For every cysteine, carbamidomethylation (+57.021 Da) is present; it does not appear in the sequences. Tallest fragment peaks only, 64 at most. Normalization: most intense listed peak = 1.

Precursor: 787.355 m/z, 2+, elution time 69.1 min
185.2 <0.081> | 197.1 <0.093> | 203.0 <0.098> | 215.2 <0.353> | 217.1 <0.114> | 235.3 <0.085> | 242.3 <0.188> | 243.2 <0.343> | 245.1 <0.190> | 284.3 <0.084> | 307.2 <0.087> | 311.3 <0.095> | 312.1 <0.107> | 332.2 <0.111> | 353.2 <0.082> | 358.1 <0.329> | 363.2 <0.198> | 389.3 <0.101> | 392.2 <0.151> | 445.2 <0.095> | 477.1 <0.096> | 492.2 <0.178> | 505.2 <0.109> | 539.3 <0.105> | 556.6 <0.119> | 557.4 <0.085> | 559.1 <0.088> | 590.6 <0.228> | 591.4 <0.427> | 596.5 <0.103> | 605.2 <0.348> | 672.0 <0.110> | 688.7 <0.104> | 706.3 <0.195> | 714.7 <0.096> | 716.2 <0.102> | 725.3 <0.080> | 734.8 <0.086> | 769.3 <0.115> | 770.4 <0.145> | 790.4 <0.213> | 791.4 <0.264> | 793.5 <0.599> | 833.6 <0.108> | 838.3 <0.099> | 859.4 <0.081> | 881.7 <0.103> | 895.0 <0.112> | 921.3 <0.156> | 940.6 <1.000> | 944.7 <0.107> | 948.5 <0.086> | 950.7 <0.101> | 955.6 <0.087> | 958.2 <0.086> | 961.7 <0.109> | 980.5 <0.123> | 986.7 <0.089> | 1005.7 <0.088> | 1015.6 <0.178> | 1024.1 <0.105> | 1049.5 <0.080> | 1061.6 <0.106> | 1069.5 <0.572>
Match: LEDFEFSDVETSR, 99%
Explained intensity: 41%
Bond coverage: 9 of 12
Taxon: Mus musculus
Fragment matches: 215.2 = a2+; 243.2 = b2+; 358.1 = b3+; 363.2 = y3+; 492.2 = y4+; 505.2 = b4+; 591.4 = y5+; 706.3 = y6+; 793.5 = y7+; 940.6 = y8+; 1069.5 = y9+

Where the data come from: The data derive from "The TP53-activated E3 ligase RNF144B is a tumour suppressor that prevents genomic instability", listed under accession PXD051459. Organism of origin: Mus musculus. Proteins were cut into peptides with trypsin. Instrument: Orbitrap Eclipse, HCD. Fragment masses are of low resolution, good to about 0.5 m/z.